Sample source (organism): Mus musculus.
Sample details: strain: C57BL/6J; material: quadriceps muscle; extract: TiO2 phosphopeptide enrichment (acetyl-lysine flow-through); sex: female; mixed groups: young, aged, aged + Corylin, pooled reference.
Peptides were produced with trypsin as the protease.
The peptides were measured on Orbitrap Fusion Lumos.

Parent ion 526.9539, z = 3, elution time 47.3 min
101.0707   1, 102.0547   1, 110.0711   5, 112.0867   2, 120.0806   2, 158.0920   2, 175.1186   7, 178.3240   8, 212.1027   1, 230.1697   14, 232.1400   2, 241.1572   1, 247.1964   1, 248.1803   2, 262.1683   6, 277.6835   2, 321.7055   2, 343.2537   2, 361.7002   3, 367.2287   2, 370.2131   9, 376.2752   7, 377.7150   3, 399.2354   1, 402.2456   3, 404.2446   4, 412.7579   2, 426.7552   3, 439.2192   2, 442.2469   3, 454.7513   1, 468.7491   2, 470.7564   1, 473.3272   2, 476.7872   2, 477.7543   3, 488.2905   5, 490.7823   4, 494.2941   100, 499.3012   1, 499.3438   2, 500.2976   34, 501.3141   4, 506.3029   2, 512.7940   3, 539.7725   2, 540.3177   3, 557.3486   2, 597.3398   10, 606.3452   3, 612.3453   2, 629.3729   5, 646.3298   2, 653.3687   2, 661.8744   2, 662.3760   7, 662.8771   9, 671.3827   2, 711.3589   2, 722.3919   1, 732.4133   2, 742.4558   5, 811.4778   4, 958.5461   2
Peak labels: 175.1186 -> y1; 402.2456 -> y3; 501.3141 -> y4; 629.3729 -> y5; 742.4558 -> y6; 367.2287 -> b1; 262.1683 -> b2^2; 539.7725 -> b6^2; 646.3298 -> b8^2; 158.0920 -> y1-17; 612.3453 -> y5-17; 811.4778 -> y7-98; 958.5461 -> y8-98; 506.3029 -> b2-17; 653.3687 -> b3-17; 370.2131 -> b4-98^2; 426.7552 -> b5-98^2; 490.7823 -> b6-98^2; 540.3177 -> b7-98^2; 597.3398 -> b8-98^2; 494.2941 -> parent-98^3; 101.0707 -> immonium Q; 110.0711 -> immonium H; 112.0867 -> immonium R-17; 120.0806 -> immonium F; 230.1697 -> cleaved tag
Possible sequences:
1. [+229.1629]-HRFS[+79.9663]LQVNIR - 0.99
Mods: a TMT 6/10/11-plex tag on the N-terminus and phosphorylation on S4 | Molecular formula: C64[13C]4H113N21[15N]O19P | Theoretical neutral mass: 1577.8395 Da | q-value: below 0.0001 | Organism: Mus musculus | Precursor neutral mass: 1577.840 Da | Residues the ladder does not order: F3-S4